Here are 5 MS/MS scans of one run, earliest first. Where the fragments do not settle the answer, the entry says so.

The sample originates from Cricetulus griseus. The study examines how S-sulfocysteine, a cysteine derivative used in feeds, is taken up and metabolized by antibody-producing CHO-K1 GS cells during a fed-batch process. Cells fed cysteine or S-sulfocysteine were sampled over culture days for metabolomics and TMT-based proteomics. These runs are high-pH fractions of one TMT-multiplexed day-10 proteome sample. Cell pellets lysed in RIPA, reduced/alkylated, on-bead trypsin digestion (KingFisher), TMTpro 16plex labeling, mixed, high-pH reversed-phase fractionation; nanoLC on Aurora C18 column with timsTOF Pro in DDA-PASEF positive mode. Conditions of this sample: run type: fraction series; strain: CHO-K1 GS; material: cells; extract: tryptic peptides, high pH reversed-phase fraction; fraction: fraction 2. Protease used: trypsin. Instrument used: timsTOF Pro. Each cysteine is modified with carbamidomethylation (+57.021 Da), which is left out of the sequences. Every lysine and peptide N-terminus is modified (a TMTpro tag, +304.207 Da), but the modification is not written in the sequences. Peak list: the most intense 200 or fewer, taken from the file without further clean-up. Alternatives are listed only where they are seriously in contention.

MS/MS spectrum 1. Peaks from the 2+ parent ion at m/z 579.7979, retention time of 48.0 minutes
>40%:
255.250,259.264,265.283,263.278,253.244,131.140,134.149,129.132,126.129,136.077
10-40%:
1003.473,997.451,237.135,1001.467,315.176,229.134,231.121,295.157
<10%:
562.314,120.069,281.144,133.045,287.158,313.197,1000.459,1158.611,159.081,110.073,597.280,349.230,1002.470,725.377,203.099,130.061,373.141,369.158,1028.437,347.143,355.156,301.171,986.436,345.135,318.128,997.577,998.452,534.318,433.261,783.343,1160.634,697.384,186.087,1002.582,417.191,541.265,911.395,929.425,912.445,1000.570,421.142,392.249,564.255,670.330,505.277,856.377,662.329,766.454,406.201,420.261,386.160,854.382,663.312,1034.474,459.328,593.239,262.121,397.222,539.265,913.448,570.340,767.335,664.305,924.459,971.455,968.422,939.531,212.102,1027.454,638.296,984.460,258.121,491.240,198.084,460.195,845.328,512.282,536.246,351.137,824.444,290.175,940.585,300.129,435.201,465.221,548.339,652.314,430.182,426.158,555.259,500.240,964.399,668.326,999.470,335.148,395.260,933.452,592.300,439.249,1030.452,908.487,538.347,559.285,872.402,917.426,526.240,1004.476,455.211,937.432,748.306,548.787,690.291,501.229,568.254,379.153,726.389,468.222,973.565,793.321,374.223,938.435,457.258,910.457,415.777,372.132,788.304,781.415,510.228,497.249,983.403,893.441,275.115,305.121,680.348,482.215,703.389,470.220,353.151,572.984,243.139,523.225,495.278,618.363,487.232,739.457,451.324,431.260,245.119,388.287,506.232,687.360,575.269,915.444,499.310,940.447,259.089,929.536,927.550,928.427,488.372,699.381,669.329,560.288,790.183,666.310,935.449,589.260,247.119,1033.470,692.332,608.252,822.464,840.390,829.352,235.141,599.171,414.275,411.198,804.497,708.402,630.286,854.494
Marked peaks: 335.148 = y2; 597.280 = y4; 783.343 = y6; 562.314 = b3; 725.377 = b4; 824.444 = b5; 417.191 = y3-NH3; 534.318 = a3; 697.384 = a4; 136.077 = immonium Y; 126.129 = tag reporter; 129.132 = tag reporter; 131.140 = tag reporter; 134.149 = tag reporter
Peptide matches:
  AGEYVCR: toss-up, 60%

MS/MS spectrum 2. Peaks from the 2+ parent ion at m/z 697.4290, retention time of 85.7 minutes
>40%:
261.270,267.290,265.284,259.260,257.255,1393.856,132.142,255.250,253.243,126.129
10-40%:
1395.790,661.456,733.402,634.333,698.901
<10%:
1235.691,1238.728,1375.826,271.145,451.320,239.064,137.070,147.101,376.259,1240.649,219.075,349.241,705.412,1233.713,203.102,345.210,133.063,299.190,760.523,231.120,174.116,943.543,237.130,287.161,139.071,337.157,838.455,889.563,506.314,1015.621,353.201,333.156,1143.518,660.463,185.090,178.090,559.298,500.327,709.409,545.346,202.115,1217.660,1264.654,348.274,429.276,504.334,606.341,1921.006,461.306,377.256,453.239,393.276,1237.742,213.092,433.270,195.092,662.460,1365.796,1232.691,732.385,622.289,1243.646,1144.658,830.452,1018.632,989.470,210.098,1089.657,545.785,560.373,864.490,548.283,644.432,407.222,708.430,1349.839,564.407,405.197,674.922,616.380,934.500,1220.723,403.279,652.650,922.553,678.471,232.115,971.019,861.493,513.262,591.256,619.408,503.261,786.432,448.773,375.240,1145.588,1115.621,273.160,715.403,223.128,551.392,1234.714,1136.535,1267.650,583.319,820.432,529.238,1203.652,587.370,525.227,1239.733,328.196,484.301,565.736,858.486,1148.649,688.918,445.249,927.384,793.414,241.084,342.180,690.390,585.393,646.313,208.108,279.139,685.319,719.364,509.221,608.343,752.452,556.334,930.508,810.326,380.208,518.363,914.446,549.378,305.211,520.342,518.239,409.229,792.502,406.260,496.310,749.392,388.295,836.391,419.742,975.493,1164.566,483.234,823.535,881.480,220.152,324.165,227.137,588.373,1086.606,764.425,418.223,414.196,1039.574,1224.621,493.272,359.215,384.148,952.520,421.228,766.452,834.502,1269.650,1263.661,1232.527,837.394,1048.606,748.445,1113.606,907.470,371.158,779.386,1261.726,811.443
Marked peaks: 451.320 = y1; 564.407 = y2; 661.456 = y3; 760.523 = y4; 889.563 = y5; 634.333 = b3; 733.402 = b4; 830.452 = b5; 943.543 = b6; 644.432 = y3-NH3; 715.403 = b4-H2O; 606.341 = a3; 705.412 = a4; 688.918 = parent-NH3^2; 1393.856 = parent; 305.211 = tag ion; 126.129 = tag reporter; 132.142 = tag reporter; 662.460 = y3 M+1
Peptide matches:
  AEEVPLK: very likely, 85%
Mods: only the fixed ones; Precursor error: -2.8 ppm; Peptide ends: one end was not made by the enzyme

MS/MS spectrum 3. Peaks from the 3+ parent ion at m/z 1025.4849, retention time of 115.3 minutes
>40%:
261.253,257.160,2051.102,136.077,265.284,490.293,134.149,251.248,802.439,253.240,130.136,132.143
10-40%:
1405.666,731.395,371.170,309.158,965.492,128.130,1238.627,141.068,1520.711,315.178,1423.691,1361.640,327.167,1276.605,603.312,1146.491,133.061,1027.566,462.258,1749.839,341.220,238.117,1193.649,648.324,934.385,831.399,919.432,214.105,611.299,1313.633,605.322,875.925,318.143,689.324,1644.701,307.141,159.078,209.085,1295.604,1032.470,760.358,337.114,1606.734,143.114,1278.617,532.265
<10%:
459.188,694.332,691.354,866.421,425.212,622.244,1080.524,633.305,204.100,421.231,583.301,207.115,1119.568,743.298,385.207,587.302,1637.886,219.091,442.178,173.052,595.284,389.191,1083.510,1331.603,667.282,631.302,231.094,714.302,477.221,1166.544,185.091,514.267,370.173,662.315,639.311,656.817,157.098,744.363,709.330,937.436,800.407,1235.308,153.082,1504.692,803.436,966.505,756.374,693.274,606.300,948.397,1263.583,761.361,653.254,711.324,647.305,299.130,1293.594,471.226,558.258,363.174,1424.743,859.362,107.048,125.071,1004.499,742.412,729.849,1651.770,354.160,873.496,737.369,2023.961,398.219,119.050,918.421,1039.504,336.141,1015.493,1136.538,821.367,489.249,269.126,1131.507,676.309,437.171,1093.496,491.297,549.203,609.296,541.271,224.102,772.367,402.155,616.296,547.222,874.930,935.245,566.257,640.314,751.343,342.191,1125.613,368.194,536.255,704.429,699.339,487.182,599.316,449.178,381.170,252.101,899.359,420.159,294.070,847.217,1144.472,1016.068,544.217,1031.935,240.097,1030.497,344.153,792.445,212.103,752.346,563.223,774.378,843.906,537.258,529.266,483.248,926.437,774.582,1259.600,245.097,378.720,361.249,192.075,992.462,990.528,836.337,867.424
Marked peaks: 204.100 = y2; 318.143 = y3; 616.296 = y7; 744.363 = y8; 831.399 = y9; 1651.770 = y17; 490.293 = b2; 731.395 = b5; 802.439 = b6; 965.492 = b7; 1080.524 = b8; 1295.604 = b11; 1423.691 = b12; 1520.711 = b13; 1749.839 = b16; 371.170 = y4-H2O; 471.226 = y5-NH3; 1278.617 = b11-NH3; 1405.666 = b12-H2O; 327.167 = internal-PSAA; 370.173 = internal-QPGS; 603.312 = internal-PSAAYL; 136.077 = immonium Y; 128.130 = tag reporter; 130.136 = tag reporter; 132.143 = tag reporter; 134.149 = tag reporter; 491.297 = b2 M+1; 803.436 = b6 M+1
Peptide matches:
  GQPGSAYDGTGQPSAAYLSMSQGAVANAN: very likely, 90%
Mods: only the fixed ones; Precursor error: -1.4 ppm; Peptide ends: one end was not made by the enzyme

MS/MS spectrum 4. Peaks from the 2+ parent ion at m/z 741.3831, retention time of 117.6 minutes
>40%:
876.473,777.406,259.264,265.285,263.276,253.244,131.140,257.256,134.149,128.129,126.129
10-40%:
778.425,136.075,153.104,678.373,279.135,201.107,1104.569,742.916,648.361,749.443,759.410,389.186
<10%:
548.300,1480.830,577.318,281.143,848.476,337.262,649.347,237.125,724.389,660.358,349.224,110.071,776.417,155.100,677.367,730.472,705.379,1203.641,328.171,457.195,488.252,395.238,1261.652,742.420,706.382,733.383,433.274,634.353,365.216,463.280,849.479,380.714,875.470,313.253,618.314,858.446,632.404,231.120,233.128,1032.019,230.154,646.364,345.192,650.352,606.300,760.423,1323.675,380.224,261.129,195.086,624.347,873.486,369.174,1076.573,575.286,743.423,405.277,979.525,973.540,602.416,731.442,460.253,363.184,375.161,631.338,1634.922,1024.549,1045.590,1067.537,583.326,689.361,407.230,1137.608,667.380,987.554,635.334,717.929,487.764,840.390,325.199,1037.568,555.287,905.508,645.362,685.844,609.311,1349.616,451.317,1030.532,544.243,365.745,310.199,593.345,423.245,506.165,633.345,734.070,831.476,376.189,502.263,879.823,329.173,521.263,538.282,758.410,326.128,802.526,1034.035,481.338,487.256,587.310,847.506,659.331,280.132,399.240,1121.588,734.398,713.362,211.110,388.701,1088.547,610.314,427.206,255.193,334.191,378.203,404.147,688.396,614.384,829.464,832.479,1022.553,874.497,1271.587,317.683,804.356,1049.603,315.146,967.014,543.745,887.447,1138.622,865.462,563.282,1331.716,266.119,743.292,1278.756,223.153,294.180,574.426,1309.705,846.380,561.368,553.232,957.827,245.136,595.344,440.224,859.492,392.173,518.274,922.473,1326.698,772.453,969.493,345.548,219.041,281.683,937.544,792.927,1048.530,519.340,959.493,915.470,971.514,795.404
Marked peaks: 279.135 = y2; 378.203 = y3; 606.300 = y5; 433.274 = b1; 548.300 = b2; 649.347 = b3; 777.406 = b4; 876.473 = b5; 973.540 = b6; 1104.569 = b7; 1203.641 = b8; 631.338 = b3-H2O; 405.277 = a1; 848.476 = a5; 1076.573 = a7; 328.171 = internal-VPM; 136.075 = immonium Y; 126.129 = tag reporter; 128.129 = tag reporter; 131.140 = tag reporter; 134.149 = tag reporter; 329.173 = internal-VPM M+1; 650.352 = b3 M+1; 849.479 = a5 M+1
Peptide matches:
  QDTQVPMVPY: near certain, 99%
Mods: only the fixed ones; Precursor error: -2.7 ppm; Peptide ends: one end was not made by the enzyme

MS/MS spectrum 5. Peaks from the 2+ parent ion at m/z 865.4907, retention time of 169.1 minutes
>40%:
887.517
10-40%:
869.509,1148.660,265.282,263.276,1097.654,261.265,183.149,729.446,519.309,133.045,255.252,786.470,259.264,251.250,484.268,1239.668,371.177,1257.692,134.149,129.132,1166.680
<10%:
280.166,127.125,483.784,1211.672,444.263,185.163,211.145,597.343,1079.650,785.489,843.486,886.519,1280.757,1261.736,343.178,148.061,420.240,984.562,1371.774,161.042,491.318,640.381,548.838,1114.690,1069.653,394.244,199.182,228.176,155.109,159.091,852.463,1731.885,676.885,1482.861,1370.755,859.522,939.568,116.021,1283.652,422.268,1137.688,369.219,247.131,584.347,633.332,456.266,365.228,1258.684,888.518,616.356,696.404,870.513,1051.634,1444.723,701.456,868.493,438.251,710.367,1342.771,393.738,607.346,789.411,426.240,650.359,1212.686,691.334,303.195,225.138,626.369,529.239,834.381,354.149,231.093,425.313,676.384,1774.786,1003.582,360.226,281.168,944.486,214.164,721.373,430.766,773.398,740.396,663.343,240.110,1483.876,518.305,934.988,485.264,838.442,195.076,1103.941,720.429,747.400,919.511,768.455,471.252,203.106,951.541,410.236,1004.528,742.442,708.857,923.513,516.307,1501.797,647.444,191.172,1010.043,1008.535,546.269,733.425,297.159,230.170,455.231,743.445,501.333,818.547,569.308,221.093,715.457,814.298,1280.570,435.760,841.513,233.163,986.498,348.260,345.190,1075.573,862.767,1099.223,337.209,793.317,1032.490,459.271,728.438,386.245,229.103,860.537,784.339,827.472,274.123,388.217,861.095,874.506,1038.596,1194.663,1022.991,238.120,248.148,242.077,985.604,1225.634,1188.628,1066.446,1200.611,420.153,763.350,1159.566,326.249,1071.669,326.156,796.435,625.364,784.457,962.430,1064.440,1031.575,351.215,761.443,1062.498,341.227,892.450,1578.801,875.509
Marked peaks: 148.061 = y1; 247.131 = y2; 633.332 = y5; 1211.672 = y11; 420.240 = b1; 519.309 = b2; 616.356 = b3; 729.446 = b4; 786.470 = b5; 887.517 = b6; 984.562 = b7; 1097.654 = b8; 1257.692 = b9; 1370.755 = b10; 768.455 = b5-H2O; 869.509 = b6-H2O; 1079.650 = b8-H2O; 1239.668 = b9-H2O; 491.318 = a2; 701.456 = a4; 859.522 = a6; 1069.653 = a8; 1342.771 = a10; 183.149 = internal-PL-CO; 211.145 = internal-PL; 274.123 = internal-LC; 371.177 = internal-PLC; 597.343 = internal-PLCII; 127.125 = tag reporter; 129.132 = tag reporter; 134.149 = tag reporter; 870.513 = b6-H2O M+1; 888.518 = b6 M+1; 1212.686 = y11 M+1
Peptide matches:
  DVPLGTPLCIIVE: near certain, 99%
Mods: only the fixed ones; Precursor error: +0.7 ppm; Peptide ends: one end was not made by the enzyme